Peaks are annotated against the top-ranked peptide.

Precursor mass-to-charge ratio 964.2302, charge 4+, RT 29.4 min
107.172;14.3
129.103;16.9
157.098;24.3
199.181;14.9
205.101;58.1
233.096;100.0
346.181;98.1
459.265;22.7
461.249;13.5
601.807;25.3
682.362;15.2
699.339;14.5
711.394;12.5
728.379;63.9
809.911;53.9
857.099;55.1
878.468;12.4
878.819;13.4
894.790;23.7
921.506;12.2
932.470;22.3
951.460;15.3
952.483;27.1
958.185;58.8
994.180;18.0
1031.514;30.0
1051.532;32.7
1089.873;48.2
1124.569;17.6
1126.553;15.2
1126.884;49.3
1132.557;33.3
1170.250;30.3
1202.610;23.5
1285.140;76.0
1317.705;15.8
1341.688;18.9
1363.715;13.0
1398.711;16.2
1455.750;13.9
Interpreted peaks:
internal-GV-CO 129.103
internal-GV 157.098
a2 205.101
b2 233.096
b3 346.181
b4 459.265
y5 461.249
y12++ 601.807
y7 711.394
y15++ 728.379
y16++ 809.911
y26+++ 857.099
y27+++ 894.790
y19++ 952.483
y30+++ 994.180
y21++ 1031.514
y32+++ 1051.532
y33+++ 1089.873
y23++ 1124.569
y34+++ 1132.557
y35+++ 1170.250
y12 1202.610
y26++ 1285.140
y27++ 1341.688
y15 1455.750
Suggested sequence: TMLLQDGDGQILPSHSVSAGLDYPGVGPEHAHLGATGR
Est. probability: 0.90
Alternative assignments: none in contention
PTMs: none
Theoretical neutral mass: 3852.8853 Da
Precursor error: +1.6 ppm
Intensity explained: 76%
Bonds covered: 16 of 37
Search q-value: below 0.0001
Measured neutral mass: 3852.892 Da

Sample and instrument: The study's record names Nitratidesulfovibrio vulgaris str. Hildenborough and Methanococcus maripaludis S2. The sample: material: whole cells; medium: CCMA medium, anaerobic, 37 °C; time: stationary phase. Protease: trypsin. Data were collected with HCD fragmentation on Orbitrap Exploris 480.